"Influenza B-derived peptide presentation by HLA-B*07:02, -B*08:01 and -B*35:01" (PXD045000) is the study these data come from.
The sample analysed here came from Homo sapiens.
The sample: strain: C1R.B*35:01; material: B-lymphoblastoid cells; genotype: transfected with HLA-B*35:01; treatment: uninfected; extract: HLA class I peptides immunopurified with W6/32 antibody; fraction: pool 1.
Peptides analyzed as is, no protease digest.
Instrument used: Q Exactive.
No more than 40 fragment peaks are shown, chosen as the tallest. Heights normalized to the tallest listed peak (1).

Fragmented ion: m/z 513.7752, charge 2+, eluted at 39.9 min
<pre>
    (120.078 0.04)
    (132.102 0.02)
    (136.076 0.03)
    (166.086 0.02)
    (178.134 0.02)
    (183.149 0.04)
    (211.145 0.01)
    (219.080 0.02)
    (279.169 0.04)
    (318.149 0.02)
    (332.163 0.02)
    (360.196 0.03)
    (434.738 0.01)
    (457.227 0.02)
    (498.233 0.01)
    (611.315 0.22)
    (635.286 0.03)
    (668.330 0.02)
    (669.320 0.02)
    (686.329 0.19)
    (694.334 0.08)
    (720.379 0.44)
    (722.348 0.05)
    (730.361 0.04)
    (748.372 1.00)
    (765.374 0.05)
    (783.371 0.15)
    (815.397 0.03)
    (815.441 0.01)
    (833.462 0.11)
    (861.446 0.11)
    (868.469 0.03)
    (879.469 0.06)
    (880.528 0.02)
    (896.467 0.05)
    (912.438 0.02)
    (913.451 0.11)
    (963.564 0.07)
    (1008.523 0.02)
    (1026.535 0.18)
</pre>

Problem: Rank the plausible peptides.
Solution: LPREDHLF
Est. probability: 99%

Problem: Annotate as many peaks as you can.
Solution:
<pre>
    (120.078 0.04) none
    (132.102 0.02) none
    (136.076 0.03) none
    (166.086 0.02) y1
    (178.134 0.02) none
    (183.149 0.04) a2
    (211.145 0.01) b2
    (219.080 0.02) none
    (279.169 0.04) y2
    (318.149 0.02) none
    (332.163 0.02) none
    (360.196 0.03) none
    (434.738 0.01) none
    (457.227 0.02) y7^2
    (498.233 0.01) internal-PRED
    (611.315 0.22) b5
    (635.286 0.03) internal-PREDH
    (668.330 0.02) none
    (669.320 0.02) none
    (686.329 0.19) none
    (694.334 0.08) none
    (720.379 0.44) a6
    (722.348 0.05) none
    (730.361 0.04) b6-H2O
    (748.372 1.00) b6
    (765.374 0.05) none
    (783.371 0.15) none
    (815.397 0.03) none
    (815.441 0.01) none
    (833.462 0.11) none
    (861.446 0.11) none
    (868.469 0.03) none
    (879.469 0.06) none
    (880.528 0.02) none
    (896.467 0.05) none
    (912.438 0.02) none
    (913.451 0.11) y7
    (963.564 0.07) none
    (1008.523 0.02) none
    (1026.535 0.18) precursor
</pre>